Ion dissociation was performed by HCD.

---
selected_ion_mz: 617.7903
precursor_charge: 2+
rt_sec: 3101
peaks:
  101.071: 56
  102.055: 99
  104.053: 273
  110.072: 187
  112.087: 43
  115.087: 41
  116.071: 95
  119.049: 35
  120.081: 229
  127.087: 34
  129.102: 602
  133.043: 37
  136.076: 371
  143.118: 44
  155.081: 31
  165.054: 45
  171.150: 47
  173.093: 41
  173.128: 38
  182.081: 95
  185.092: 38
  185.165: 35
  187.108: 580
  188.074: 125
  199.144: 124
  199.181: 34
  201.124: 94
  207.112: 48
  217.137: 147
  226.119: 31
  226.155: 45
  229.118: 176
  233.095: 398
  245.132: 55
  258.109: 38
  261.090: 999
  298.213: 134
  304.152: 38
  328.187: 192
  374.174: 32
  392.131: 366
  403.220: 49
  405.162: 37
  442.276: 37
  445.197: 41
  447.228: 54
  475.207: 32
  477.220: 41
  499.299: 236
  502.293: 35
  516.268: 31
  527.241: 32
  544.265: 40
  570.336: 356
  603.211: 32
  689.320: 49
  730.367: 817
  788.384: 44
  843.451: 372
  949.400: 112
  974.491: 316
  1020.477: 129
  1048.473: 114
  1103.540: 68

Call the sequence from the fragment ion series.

The precursor, m/z 617.7903 with charge state 2+, has neutral mass 1233.566 Da.

The y-ion series, read from the C-terminus, with a start of 19.018 (water plus a proton):
y2 187.108: +168.090 = a gap that could be A + P
y4 442.276: +255.168 = a gap that could be R + V
y5 499.299: +57.023 = G
y6 570.336: +71.037 = A
y7 730.367: +160.031 = C(+57.02)
y8 843.451: +113.084 = L/I
y9 974.491: +131.040 = M
y10 1103.540: +129.049 = E
From: last y ion; to: whole peptide (MH+); difference: 131.03 = M

From a start of one proton (1.007), the b ions read from the N-terminal end:
b2 261.090: +260.083 = a gap that could be E + M
b3 392.131: +131.041 = M
b(n) 949.400: +557.269 = a stretch that the mass alone does not identify
b(n) 1048.473: +99.073 = V
From the last b ion to the whole peptide (MH+ - H2O): 168.09 = a gap that could be A + P

Between the cleavages of b 949.400 and y 442.276, by the precursor mass: 156.10 = R

So far the sequence reads MEMLC[Carbamidomethyl]AGRV(168.090 Da), with masses in place of the unread parts. Each L may be isoleucine.

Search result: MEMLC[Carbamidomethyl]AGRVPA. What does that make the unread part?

PA accounts for the 168.090 gap (calc. 168.090).
Whole peptide: calculated 1233.567 Da, measured 1233.566.

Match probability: 0.99
Assigned peaks:
  187.108 y2 +PA
  442.276 y4 +RV
  499.299 y5 +G
  570.336 y6 +A
  730.367 y7 +C[Carbamidomethyl]
  843.451 y8 +L
  974.491 y9 +M
  1103.540 y10 +E
  261.090 b2 +ME
  392.131 b3 +M
  949.400 b8
  475.207 b8 2+
  1048.473 b9 +V
  233.095 a2
  1020.477 a9
  217.137 ML-CO internal
  245.132 ML internal
  374.174 EML internal
  405.162 MLC[Carbamidomethyl] internal
  445.197 C[Carbamidomethyl]AGR internal
  102.055 imm. E
  104.053 imm. M
  112.087 imm. R-NH3
  133.043 imm. C(cam)